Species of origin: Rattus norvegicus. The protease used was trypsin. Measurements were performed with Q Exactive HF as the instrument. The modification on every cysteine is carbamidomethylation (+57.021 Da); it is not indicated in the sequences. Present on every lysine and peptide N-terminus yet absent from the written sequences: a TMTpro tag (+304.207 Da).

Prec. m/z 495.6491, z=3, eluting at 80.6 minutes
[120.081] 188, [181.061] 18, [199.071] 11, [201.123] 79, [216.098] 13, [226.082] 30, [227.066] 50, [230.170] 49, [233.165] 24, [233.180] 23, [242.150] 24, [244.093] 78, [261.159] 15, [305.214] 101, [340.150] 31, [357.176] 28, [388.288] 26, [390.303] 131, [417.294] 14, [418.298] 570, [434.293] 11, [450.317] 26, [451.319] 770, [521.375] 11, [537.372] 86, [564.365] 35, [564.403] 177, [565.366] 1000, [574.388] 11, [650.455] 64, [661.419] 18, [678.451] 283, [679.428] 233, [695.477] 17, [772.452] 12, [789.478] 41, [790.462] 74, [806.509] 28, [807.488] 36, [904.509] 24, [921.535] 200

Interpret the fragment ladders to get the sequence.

Neutral precursor mass: 1483.925 Da, from m/z 495.6491 at charge 3+.

y ladder as read from the C-terminus, with water plus a proton (19.018) as the base:
y1 451.319: +432.301 = K(+304.21)
y2 564.403: +113.084 = L/I
y3 679.428: +115.025 = D
y4 807.488: +128.060 = Q
From: last y ion; to: whole peptide (MH+); difference: 677.44 = an open gap

b series, N-terminal residue first, counted from a proton (1.007):
b1 418.298: +417.291 = L/I with the terminal +304.21
b2 565.366: +147.068 = F
b3 678.451: +113.085 = L/I
b4 806.509: +128.058 = Q
b5 921.535: +115.026 = D
Delta mass, final b ion to full peptide (MH+ minus water): 545.39 = a mass that would fit K(+304.21) + L/I

Spectrum assigned to IFLQDIK (calc. 1483.926 Da). These steps cannot tell L from I.

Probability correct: 0.99
Matched peaks: 451.319: y1, 564.403: y2, 679.428: y3, 807.488: y4, 418.298: b1, 565.366: b2, 678.451: b3, 806.509: b4, 921.535: b5, 434.293: y1-NH3, 661.419: y3-H2O, 790.462: y4-NH3, 789.478: b4-NH3, 904.509: b5-NH3, 390.303: a1, 537.372: a2, 650.455: a3, 216.098: int. QD-CO, 233.165: int. FL-CO, 242.150: int. LQ, 244.093: int. QD, 261.159: int. FL, 357.176: int. LQD, 120.081: immonium F, 305.214: intact tag